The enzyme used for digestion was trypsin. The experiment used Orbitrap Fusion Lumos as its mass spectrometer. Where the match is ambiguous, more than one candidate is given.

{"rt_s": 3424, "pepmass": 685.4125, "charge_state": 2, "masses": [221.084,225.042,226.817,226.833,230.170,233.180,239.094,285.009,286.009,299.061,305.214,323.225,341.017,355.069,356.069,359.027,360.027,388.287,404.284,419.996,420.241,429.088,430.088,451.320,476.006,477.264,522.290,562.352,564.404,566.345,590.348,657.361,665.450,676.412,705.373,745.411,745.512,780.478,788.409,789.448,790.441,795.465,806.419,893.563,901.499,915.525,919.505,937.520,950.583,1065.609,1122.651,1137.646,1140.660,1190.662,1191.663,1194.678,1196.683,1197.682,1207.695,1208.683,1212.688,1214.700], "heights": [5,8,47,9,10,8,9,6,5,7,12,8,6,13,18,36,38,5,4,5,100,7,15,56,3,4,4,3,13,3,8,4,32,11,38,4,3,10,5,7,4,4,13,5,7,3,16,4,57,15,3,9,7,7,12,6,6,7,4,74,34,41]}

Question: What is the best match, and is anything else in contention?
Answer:
- (tmtpro)-N(deam)GIDTLK(tmtpro)	very strong, 99%

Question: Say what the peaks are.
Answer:
305.214 intact tag
420.241 b1
451.320 y1
477.264 b2
562.352 a3
564.404 y2
590.348 b3
665.450 y3
676.412 p-H2O²⁺
705.373 b4
780.478 y4
788.409 b5-H2O
806.419 b5
893.563 y5
901.499 b6-H2O
919.505 b6
950.583 y6

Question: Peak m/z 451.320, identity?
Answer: Ion: y1. m/z: 451.320. Corresponds to the last residue (K), charge 1+.